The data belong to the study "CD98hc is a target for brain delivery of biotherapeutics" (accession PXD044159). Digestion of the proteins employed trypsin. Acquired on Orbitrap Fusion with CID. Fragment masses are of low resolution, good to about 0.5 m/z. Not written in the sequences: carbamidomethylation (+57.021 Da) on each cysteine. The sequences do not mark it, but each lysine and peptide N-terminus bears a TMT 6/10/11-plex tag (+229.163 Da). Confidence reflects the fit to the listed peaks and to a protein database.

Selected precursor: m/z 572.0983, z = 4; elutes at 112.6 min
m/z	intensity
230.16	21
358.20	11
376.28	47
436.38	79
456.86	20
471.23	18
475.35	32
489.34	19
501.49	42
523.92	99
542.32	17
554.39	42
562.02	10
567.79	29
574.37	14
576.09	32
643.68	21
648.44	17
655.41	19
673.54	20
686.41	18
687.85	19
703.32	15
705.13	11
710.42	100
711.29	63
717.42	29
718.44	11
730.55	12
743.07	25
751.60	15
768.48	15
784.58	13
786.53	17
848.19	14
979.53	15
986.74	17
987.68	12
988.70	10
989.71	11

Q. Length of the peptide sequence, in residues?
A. 16 amino acid residues.

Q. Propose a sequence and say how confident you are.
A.
  ISASEFDRPLRPIVVK (0.99)

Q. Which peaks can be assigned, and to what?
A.
358.20	y1-H2O
376.28	y1
436.38	y9³⁺
475.35	y2
501.49	b3 or b11³⁺
523.92	y11³⁺
574.37	y3
576.09	y8²⁺
648.44	y15³⁺
673.54	b10²⁺
717.42	b5
718.44	b5 M+1
751.60	b11²⁺
784.58	y5
979.53	b7